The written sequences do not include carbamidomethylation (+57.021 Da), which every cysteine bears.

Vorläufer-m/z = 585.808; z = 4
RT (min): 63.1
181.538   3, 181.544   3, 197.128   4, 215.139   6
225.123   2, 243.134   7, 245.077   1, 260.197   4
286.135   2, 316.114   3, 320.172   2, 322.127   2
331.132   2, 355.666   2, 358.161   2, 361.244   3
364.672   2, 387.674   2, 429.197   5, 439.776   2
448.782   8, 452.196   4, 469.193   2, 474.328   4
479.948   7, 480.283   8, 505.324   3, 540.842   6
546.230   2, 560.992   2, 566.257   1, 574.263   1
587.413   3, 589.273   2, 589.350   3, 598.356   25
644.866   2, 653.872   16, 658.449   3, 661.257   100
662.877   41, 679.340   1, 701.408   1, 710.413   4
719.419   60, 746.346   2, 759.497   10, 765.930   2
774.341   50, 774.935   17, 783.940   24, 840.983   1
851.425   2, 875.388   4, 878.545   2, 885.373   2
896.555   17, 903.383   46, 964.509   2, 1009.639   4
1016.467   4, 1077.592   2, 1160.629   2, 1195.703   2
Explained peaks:
260.20 y2
361.24 y3
474.33 y4
587.41 y5
658.45 y6
759.50 y7
896.56 y8
448.78 y8++
1009.64 y9
505.32 y9++
540.84 y10++
1195.70 y11
598.36 y11++
662.88 y12++
719.42 y13++
479.95 y13+++
783.94 y14++
320.17 b2
546.23 b4
661.26 b5
331.13 b5++
774.34 b6
387.67 b6++
903.38 b7
452.20 b7++
1016.47 b8
878.55 y8-H2O
439.78 y8-H2O++
589.35 y11-H2O++
653.87 y12-H2O++
710.41 y13-H2O++
774.94 y14-H2O++
322.13 b5-H2O++
885.37 b7-H2O
746.35 a6
875.39 a7
197.13 internal-LT-H2O
215.14 internal-LT
225.12 internal-LE-H2O
243.13 internal-LE
245.08 internal-ED
316.11 internal-EDA
358.16 internal-EDL
429.20 internal-LEDA
480.28 y13+++ 13C
ID: RYN[-17.0265]EDLELEDAIHTAILTLK (confidence 0.70); else another sequence or form (confidence 0.30)
Neutral mass: 2339.203 Da

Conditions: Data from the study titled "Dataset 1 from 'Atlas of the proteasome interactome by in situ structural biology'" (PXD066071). Sample from Homo sapiens. Conditions of this sample: treatment: in situ SDA crosslinking with UV; fraction: SEC fraction 7. Digest: trypsin. Analysis was carried out on Orbitrap Eclipse.